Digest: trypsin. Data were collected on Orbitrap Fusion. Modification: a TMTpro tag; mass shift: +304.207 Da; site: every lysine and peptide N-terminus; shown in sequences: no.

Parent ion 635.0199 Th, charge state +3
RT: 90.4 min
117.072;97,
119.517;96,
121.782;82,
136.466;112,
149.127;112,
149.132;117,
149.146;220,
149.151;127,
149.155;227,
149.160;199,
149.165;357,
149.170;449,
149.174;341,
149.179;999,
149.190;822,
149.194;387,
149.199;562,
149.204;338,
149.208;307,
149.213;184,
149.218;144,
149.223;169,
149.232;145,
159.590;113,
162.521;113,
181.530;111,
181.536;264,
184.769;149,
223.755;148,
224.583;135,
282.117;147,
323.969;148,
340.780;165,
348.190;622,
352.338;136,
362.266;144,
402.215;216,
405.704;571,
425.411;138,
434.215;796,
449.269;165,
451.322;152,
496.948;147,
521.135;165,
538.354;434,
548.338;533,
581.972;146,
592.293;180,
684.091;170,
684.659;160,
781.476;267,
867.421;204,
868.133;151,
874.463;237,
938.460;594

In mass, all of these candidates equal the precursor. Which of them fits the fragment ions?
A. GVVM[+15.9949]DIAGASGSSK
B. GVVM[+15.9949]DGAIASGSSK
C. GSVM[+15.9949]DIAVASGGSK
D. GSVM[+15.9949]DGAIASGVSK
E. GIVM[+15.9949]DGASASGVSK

Chosen: D (GSVM[+15.9949]DGAIASGVSK). Matched b and y ions stand at 2 for A, 2 for B, 4 for C, 7 for D and 3 for E.

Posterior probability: 99%
Peak annotations: 449.27 -> b2 | 451.32 -> y1 | 538.35 -> y2 | 548.34 -> b3 | 781.48 -> y5 | 867.42 -> b6 | 874.46 -> b7-CH4SO | 938.46 -> b7